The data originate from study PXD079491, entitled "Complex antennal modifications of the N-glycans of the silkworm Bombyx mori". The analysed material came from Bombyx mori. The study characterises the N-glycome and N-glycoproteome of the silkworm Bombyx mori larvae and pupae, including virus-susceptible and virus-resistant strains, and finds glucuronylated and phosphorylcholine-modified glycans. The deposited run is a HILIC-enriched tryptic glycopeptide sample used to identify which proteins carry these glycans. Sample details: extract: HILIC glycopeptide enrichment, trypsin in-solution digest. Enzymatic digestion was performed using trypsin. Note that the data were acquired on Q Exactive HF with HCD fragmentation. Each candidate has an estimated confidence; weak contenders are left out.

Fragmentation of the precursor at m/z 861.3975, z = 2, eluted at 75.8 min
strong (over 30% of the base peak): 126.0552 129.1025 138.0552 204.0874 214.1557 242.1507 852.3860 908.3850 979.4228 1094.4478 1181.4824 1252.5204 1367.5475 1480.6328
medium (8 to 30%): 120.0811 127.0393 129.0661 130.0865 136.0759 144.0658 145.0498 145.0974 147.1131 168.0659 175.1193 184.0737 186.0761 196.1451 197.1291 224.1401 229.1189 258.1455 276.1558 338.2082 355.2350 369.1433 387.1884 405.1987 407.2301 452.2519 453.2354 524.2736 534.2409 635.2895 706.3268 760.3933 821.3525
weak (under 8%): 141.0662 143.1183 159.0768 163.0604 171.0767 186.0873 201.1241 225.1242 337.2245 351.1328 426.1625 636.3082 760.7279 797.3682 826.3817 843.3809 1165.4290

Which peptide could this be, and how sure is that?
QLLDASDASDATEEEK [very strong, 99%]

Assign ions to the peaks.
852.3860 (precursor-H2O^2+), 1181.4824 (y11), 214.1557 (a2), 1367.5475 (y13), 1480.6328 (y14), 242.1507 (b2), 1252.5204 (y12), 1094.4478 (y10), 979.4228 (y9), 908.3850 (y8), 129.1025 (y1-H2O), 453.2354 (b4-NH3), 706.3268 (y6), 355.2350 (b3), 635.2895 (y5), 147.1131 (y1), 821.3525 (y7), 229.1189 (int(LD)), 224.1401 (b2-H2O), 338.2082 (b3-NH3), 452.2519 (b4-H2O), 534.2409 (y4), 524.2736 (b5-NH3), 130.0865 (y1-NH3), 276.1558 (y2), 405.1987 (y3), 258.1455 (y2-H2O), 387.1884 (y3-H2O), 159.0768 (int(AS)), 225.1242 (b2-NH3), 141.0662 (int(AS-H2O)), 201.1241 (int(LD-CO)), 797.3682 (y15^2+), 337.2245 (b3-H2O)

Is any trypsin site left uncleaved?
Count: 0.

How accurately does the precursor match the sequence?
m/z (calc) = 861.3892; error = +9.6 ppm.